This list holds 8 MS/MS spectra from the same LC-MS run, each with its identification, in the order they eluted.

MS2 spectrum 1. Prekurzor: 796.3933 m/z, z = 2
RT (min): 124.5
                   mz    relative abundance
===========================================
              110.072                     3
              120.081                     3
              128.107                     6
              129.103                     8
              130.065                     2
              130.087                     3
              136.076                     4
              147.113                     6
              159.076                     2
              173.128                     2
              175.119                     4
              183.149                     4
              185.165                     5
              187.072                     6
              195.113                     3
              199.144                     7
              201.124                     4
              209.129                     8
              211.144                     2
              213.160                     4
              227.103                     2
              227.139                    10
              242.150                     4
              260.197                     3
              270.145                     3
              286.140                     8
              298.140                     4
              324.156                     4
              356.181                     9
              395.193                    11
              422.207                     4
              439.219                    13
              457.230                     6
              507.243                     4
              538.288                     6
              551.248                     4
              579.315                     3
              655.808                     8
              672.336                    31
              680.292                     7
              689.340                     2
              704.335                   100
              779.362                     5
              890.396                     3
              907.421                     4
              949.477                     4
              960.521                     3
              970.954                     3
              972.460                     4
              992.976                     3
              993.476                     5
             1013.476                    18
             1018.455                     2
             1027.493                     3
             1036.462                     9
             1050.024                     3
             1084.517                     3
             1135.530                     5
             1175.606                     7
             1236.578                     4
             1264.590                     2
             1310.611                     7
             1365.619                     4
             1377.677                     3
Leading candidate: IAPPEAPPTGYM[+15.9949]FGK
Estimated confidence: 90%
Other candidates: none found
Chemical formula: C74H110N16O21S | Intensity explained: 50% | Bonds covered: 5 of 14 | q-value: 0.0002 | Measured neutral mass: 1590.772 Da
Explained peaks:
y1	147.113
y9	1013.476
y9^2	507.243
y10	1084.517
y12	1310.611
y12^2	655.808
y13^2	704.335
b6	579.315
y1-18	129.103
y1-17	130.087
y9-64	949.477
y13-64^2	672.336
int. PEA	298.140
int. PPE	324.156
int. APPE	395.193
F immonium	120.081
Y immonium	136.076

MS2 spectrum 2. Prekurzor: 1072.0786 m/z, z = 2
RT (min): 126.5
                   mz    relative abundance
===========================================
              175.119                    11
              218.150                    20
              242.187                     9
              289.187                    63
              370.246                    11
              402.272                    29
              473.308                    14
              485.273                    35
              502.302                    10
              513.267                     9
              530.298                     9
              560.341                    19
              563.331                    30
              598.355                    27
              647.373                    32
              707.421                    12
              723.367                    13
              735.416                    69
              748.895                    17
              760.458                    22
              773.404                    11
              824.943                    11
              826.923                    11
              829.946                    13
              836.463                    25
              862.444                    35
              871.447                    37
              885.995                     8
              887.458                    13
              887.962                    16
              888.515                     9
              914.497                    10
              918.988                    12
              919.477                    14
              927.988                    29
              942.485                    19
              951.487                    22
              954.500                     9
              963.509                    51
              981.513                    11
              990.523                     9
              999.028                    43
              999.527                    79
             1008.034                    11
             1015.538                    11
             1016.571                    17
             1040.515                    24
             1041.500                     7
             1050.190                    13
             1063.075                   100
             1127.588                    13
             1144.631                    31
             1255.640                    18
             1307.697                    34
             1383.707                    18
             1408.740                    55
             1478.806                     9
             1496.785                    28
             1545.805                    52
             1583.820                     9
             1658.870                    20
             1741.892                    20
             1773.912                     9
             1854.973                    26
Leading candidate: LKQDLHTYQQQLSSAIAAK
Estimated confidence: 99%
Other candidates: none found
Chemical formula: C94H155N27O30 | Intensity explained: 86% | Bonds covered: 18 of 18 | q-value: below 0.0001 | Measured neutral mass: 2142.143 Da
Explained peaks:
y2	218.150
y3	289.187
y4	402.272
y5	473.308
y6	560.341
y7	647.373
y8	760.458
y9	888.515
y10	1016.571
y11	1144.631
y12	1307.697
y13	1408.740
y14	1545.805
y14^2	773.404
y15^2	829.946
y16	1773.912
y16^2	887.458
y17^2	951.487
y18^2	1015.538
b2	242.187
b3	370.246
b4	485.273
b5	598.355
b6	735.416
b7	836.463
b8	999.527
b9	1127.588
b10	1255.640
b11	1383.707
b12	1496.785
b12^2	748.895
b13	1583.820
b15	1741.892
b15^2	871.447
b16	1854.973
b16^2	927.988
b17^2	963.509
b18^2	999.028
y17-18^2	942.485
b8-18	981.513
b14-18^2	826.923
b15-18^2	862.444
b16-18^2	918.988
b16-17^2	919.477
b17-18^2	954.500
a6	707.421
p-18^2	1063.075
y16^2 isotope	887.962

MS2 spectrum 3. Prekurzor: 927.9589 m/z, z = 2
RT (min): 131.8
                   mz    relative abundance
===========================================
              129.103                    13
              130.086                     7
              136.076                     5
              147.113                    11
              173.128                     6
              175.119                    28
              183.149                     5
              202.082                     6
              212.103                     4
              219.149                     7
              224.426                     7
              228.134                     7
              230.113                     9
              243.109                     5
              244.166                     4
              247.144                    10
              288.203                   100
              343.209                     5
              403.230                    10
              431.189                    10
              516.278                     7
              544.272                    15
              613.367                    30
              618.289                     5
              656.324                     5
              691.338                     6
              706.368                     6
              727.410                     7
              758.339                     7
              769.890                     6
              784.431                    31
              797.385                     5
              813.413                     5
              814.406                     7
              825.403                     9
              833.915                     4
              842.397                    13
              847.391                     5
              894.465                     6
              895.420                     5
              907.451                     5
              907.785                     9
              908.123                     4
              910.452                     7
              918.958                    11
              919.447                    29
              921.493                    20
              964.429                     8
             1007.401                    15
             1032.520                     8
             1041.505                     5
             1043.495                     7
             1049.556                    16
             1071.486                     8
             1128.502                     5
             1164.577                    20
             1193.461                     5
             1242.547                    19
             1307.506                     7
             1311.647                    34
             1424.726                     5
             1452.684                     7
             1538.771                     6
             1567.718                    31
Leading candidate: STQNLFDQHGNPIDLR
Estimated confidence: 99%
Other candidates: none found
Chemical formula: C79H123N25O27 | Intensity explained: 71% | Bonds covered: 13 of 15 | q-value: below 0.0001 | Measured neutral mass: 1853.903 Da
Explained peaks:
y1	175.119
y2	288.203
y3	403.230
y5	613.367
y6	727.410
y7	784.431
y8	921.493
y9	1049.556
y10	1164.577
y11	1311.647
y11^2	656.324
y12	1424.726
y13	1538.771
y13^2	769.890
y14^2	833.915
b4	431.189
b5	544.272
b6	691.338
b9	1071.486
b10	1128.502
b11	1242.547
b13	1452.684
b14	1567.718
y9-17	1032.520
y9-18^2	516.278
y14-17^2	825.403
a9	1043.495
p-18^2	918.958
p-17^2	919.447
int. NP	212.103
int. NL	228.134
int. TQ	230.113
int. QN	243.109

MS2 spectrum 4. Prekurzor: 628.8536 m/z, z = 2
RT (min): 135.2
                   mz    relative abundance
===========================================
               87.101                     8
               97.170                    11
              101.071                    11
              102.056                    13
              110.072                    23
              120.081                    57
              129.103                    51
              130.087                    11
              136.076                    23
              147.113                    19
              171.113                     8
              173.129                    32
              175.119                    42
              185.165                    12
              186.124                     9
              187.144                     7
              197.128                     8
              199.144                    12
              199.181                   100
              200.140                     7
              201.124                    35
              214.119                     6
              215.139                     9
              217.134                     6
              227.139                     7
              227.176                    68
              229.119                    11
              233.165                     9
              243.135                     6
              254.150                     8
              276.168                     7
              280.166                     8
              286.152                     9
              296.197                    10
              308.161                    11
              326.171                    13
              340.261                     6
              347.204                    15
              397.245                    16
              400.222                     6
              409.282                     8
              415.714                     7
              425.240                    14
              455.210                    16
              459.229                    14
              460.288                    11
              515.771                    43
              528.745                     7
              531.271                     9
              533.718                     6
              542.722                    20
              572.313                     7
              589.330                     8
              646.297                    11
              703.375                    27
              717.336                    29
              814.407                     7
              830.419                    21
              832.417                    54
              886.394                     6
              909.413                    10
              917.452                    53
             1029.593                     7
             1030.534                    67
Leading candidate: LILSLADC[+125.0477]KR
Estimated confidence: 99%
Other candidates: none found
Chemical formula: C55H97N15O16S | Intensity explained: 46% | Bonds covered: 8 of 9 | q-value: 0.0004 | Measured neutral mass: 1255.693 Da
Explained peaks:
y1	175.119
y3	531.271
y4	646.297
y5	717.336
y6	830.419
y6^2	415.714
y7	917.452
y7^2	459.229
y8	1030.534
y8^2	515.771
y9^2	572.313
b2	227.176
b3	340.261
b4-18	409.282
a2	199.181
int. LS-28	173.129
int. LS	201.124

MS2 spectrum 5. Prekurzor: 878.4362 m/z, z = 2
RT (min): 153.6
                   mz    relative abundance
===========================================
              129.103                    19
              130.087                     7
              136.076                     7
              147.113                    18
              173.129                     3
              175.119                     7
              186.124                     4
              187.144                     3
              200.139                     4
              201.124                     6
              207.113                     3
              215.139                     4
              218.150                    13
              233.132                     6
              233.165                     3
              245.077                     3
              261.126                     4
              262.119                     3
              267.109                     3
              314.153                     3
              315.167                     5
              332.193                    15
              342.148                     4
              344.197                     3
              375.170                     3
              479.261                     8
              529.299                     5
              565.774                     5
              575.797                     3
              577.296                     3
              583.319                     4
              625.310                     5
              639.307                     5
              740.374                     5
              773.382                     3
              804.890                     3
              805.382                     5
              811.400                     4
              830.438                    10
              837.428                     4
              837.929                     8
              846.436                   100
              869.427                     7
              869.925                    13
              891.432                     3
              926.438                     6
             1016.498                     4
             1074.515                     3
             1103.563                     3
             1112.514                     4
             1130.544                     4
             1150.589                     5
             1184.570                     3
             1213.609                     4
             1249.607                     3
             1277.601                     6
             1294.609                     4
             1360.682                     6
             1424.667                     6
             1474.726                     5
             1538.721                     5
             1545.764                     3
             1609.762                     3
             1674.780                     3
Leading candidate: LM[+15.9949]NRLWGENFFNAK
Estimated confidence: 99%
Other candidates: none found
Chemical formula: C80H118N22O21S | Intensity explained: 72% | Bonds covered: 10 of 13 | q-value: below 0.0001 | Measured neutral mass: 1754.858 Da
Explained peaks:
y1	147.113
y2	218.150
y3	332.193
y4	479.261
y6	740.374
y8	926.438
y9	1112.514
b2	261.126
b3	375.170
b6	830.438
b8	1016.498
b9	1130.544
b9^2	565.774
b10	1277.601
b10^2	639.307
b11	1424.667
b12	1538.721
b13	1609.762
b13^2	805.382
y1-18	129.103
y1-17	130.087
y2-18	200.139
y2-17	201.124
y3-17	315.167
b10-64	1213.609
b11-64	1360.682
b12-64	1474.726
b13-64	1545.764
a2	233.132
a10	1249.607
p-64^2	846.436
p-17^2	869.925
int. NF	262.119

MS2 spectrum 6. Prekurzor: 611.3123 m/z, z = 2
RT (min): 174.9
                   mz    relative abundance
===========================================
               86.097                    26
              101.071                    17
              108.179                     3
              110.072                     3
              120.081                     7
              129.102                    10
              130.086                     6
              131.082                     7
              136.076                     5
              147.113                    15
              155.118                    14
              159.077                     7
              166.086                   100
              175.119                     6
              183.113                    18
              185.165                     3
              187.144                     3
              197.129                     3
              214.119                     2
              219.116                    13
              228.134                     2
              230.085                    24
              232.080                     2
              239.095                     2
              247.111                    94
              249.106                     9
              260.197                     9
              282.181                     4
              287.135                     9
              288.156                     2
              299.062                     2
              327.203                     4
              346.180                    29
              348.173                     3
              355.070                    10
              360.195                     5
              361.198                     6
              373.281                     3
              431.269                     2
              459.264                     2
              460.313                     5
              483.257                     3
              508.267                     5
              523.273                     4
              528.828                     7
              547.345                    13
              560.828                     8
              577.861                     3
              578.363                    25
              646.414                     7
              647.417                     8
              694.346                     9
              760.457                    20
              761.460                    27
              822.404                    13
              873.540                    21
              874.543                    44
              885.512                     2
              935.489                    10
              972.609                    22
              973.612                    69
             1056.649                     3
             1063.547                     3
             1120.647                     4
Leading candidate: SAQIQWFWR
Estimated confidence: 90%
Other candidates: none found
Chemical formula: C59H80N16O13 | Intensity explained: 15% | Bonds covered: 7 of 8 | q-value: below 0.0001 | Measured neutral mass: 1220.610 Da
Explained peaks:
y1	175.119
y2	361.198
y3	508.267
y4	694.346
y5	822.404
y6	935.489
y7	1063.547
b2	159.077
b3	287.135
a2	131.082
L/I immonium	86.097
Q immonium	101.071
F immonium	120.081
Further peaks fit a co-eluting peptide: VM[+15.9949]VLNVSSLLK, charge 2, m/z 609.86; its peaks: y1 147.113, b2 247.111, y2 260.197, b3 346.180, y3 373.281, b4 459.264, y4 460.313, y5 547.345, y6 646.414, y7 760.457, y8 873.540, y9 972.609

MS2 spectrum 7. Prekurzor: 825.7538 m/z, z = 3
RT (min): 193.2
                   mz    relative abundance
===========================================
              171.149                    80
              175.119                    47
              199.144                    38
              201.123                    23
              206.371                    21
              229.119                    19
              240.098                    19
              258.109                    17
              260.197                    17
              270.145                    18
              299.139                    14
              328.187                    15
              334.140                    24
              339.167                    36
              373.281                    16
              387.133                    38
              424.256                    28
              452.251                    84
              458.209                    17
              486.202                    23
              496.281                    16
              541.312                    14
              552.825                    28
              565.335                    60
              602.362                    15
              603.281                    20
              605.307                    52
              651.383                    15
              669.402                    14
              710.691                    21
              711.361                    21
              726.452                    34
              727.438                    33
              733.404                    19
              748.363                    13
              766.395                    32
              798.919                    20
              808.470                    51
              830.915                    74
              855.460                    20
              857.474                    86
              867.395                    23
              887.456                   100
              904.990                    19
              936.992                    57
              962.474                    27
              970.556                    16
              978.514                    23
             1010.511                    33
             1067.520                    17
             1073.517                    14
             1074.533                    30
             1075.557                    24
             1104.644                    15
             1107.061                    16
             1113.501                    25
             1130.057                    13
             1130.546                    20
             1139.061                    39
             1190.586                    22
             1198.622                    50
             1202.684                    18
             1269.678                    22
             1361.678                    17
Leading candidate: VVEQM[+15.9949]VIEDLIDINDKPSVM[+15.9949]R
Estimated confidence: 99%
Other candidates: none found
Chemical formula: C105H179N27O37S2 | Intensity explained: 46% | Bonds covered: 13 of 20 | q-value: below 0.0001 | Measured neutral mass: 2474.240 Da
Explained peaks:
y1	175.119
y5	605.307
y6	733.404
y8	962.474
y9	1075.557
y10	1190.586
y13^2	766.395
y14^2	830.915
y15^2	887.456
y16^2	936.992
y17^2	1010.511
y18^2	1074.533
y19^2	1139.061
b2	199.144
b3	328.187
b5	603.281
y5-64	541.312
y6-64	669.402
y14-64^2	798.919
y15-64^2	855.460
y16-64^2	904.990
y17-64^2	978.514
y19-64^2	1107.061
y19-18^2	1130.057
y19-17^2	1130.546
a2	171.149
Further peaks fit a co-eluting peptide: SSLYC[+125.0477]IPNTGDLLK, charge 2, m/z 824.92; its peaks: y2 260.197, y3 373.281, y8 857.474, y9 970.556, y10 1198.622, y11 1361.678

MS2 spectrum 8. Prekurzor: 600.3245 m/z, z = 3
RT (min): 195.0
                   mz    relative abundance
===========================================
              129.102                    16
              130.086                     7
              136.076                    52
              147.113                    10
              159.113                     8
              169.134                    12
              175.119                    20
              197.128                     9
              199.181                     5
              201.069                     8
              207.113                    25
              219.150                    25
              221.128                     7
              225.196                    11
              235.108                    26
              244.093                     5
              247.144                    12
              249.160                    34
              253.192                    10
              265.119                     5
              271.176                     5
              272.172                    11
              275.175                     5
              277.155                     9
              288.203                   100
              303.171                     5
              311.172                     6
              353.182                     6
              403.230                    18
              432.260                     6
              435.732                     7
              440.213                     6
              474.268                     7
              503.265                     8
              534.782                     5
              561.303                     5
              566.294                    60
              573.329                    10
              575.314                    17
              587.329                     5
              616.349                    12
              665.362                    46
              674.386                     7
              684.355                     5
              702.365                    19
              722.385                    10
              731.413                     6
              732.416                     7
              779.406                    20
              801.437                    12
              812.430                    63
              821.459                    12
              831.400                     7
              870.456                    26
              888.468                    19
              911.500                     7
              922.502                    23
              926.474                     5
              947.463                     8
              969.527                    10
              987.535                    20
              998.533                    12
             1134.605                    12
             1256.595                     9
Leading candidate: KTTLEEVSVFVYDIR
Estimated confidence: 99%
Other candidates: none found
Chemical formula: C82H131N19O26 | Intensity explained: 57% | Bonds covered: 10 of 14 | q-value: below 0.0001 | Measured neutral mass: 1797.952 Da
Explained peaks:
y1	175.119
y2	288.203
y3	403.230
y4	566.294
y5	665.362
y6	812.430
y7	911.500
y8	998.533
b5	573.329
b6	702.365
b7	801.437
b8	888.468
b9	987.535
b10	1134.605
y2-17	271.176
b6-18	684.355
b8-18	870.456
b8-18^2	435.732
b9-18	969.527
int. VF-28	219.150
int. VF	247.144
Y immonium	136.076
Further peaks fit a co-eluting peptide: LYTFIEWVK, charge 2, m/z 599.83; its peaks: y1 147.113, b2 277.155, y3 432.260, y4 561.303, y5 674.386, y6 821.459, y7 922.502

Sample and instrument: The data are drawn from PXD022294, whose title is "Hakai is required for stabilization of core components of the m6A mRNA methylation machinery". Species sampled: Drosophila melanogaster. Experimental condition: strain: S2R+; material: cells; genotype: control knockdown (lacZ dsRNA). The digestion used trypsin. Peptides were fragmented with HCD and the spectra were recorded on Q Exactive Plus.